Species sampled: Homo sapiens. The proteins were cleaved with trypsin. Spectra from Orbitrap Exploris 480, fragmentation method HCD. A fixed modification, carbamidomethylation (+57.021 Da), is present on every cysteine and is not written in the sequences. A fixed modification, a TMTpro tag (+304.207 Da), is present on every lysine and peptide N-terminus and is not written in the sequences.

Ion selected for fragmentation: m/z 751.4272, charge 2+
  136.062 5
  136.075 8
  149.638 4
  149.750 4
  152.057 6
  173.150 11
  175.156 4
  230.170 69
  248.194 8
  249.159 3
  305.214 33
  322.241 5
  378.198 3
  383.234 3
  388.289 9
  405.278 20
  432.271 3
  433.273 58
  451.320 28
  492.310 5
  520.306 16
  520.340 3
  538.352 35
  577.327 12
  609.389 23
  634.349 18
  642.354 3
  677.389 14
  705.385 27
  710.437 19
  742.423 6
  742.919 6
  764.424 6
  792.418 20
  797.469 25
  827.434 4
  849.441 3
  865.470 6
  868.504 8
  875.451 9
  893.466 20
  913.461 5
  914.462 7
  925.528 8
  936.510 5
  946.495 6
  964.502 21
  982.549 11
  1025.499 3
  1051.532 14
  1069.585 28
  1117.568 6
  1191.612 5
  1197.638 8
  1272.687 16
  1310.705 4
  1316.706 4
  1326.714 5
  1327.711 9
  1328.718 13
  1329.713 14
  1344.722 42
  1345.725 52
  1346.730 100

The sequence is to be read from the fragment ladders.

The precursor appears at m/z 751.4272 with charge 2+; its neutral mass is 1500.840 Da.

y ions read from the C-terminal end; the starting point is water plus a proton (19.018):
y1 451.320: +432.302 = K(+304.21)
y2 538.352: +87.032 = S
y3 609.389: +71.037 = A
y4 710.437: +101.048 = T
y5 797.469: +87.032 = S
y6 868.504: +71.035 = A
y7 925.528: +57.024 = G
y8 982.549: +57.021 = G
y9 1069.585: +87.036 = S
Delta (MH+ - last y): 432.26 = Q with the terminal +304.21

b series, read from the N-terminus, beginning at a proton (1.007):
b1 433.273: +432.266 = Q with the terminal +304.21
b2 520.306: +87.033 = S
b3 577.327: +57.021 = G
b4 634.349: +57.022 = G
b5 705.385: +71.036 = A
b6 792.418: +87.033 = S
b7 893.466: +101.048 = T
b8 964.502: +71.036 = A
b9 1051.532: +87.030 = S
From the last b ion to the whole peptide (MH+ - H2O): 432.30 = K(+304.21)

Answer: the peptide is QSGGASTASK, with calculated mass 1500.839 Da.

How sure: 0.99
Interpreted peaks: 451.320: y1, 538.352: y2, 609.389: y3, 710.437: y4, 797.469: y5, 868.504: y6, 925.528: y7, 982.549: y8, 1069.585: y9, 433.273: b1, 520.306: b2, 577.327: b3, 634.349: b4, 705.385: b5, 792.418: b6, 893.466: b7, 964.502: b8, 1051.532: b9, 520.340: y2-H2O, 875.451: b7-H2O, 946.495: b8-H2O, 405.278: a1, 492.310: a2, 677.389: a5, 764.424: a6, 865.470: a7, 936.510: a8, 742.423: precursor-H2O^2, 742.919: precursor-NH3^2, 305.214: tag ion